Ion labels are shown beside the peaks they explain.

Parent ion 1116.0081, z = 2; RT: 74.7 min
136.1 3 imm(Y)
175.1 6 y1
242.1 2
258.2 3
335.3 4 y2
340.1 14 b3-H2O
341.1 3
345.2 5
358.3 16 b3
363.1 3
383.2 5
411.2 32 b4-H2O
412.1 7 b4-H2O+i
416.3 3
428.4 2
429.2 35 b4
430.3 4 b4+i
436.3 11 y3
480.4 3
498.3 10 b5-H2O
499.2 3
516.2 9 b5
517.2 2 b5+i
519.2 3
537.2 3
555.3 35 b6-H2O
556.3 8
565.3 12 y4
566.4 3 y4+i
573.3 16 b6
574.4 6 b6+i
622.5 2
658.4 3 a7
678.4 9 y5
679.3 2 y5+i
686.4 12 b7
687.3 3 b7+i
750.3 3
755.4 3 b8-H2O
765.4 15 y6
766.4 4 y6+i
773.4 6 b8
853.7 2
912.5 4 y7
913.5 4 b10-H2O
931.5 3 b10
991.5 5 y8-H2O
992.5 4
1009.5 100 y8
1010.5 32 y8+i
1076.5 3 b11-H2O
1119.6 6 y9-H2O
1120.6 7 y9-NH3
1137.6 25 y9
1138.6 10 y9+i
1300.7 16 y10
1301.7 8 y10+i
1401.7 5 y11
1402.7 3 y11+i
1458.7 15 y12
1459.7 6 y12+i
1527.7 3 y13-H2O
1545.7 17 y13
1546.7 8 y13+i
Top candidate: C(+39.99)LTASGISGTYQPFSLETC(+57.02)R (prob. 0.70)

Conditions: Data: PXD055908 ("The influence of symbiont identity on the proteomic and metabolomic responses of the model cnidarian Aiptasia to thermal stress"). Organism: Exaiptasia diaphana. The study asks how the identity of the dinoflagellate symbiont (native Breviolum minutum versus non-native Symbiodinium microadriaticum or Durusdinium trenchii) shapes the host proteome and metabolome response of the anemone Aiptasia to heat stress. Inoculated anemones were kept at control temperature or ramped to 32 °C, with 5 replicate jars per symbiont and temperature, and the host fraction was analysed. Conditions of this sample: material: host tissue fraction (symbionts removed). Protease used: trypsin. The measurements used Orbitrap Fusion Lumos as the mass spectrometer and HCD for fragmentation. Fragment masses are of low resolution, good to about 0.5 m/z.